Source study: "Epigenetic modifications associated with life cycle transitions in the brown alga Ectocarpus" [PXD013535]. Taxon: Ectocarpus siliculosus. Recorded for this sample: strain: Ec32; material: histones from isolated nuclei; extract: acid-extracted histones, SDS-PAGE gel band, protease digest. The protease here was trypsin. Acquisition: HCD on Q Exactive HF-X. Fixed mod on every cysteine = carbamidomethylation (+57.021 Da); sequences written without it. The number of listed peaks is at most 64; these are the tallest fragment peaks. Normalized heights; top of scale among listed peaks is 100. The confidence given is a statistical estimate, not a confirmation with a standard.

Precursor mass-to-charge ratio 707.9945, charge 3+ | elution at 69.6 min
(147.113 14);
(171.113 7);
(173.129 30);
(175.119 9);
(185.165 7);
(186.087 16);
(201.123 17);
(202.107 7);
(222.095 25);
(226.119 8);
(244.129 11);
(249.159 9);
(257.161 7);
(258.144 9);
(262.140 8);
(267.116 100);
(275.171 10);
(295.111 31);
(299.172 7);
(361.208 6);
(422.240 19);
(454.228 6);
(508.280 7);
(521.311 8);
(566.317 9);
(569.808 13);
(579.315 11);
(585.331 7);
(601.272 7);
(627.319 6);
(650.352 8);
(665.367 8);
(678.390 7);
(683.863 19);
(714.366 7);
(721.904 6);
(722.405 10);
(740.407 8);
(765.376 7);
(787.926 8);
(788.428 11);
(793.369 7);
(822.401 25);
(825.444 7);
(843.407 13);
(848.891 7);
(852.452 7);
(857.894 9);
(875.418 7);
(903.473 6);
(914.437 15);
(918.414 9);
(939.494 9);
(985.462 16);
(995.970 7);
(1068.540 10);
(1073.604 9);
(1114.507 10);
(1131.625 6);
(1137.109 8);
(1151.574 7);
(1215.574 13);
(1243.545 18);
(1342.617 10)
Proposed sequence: MYIQ[+0.9840]DKVEEYGDEVFQK
Reliability: high, 99%
Other possibilities: none in contention
Theoretical neutral mass: 2120.9612 Da
Share of listed intensity explained: 46%
Backbone bonds with an ion: 15 of 16
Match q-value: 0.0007
Organism: Ectocarpus siliculosus
Precursor neutral mass: 2120.962 Da
Order not shown by the fragments: D5-K6
Labelled peaks: 147.113 [y1 +K]; 275.171 [y2 +Q]; 422.240 [y3 +F]; 521.311 [y4 +V]; 650.352 [y5 +E]; 765.376 [y6 +D]; 822.401 [y7 +G]; 985.462 [y8 +Y]; 1114.507 [y9 +E]; 1243.545 [y10 +E]; 1342.617 [y11 +V]; 793.369 [y13^2 +DK]; 857.894 [y14^2 +Q[+0.9840]]; 914.437 [y15^2 +I]; 995.970 [y16^2 +Y]; 295.111 [b2 +MY]; 257.161 [y2-H2O]; 258.144 [y2-NH3]; 848.891 [y14-H2O^2]; 267.116 [a2]; 244.129 [DK internal]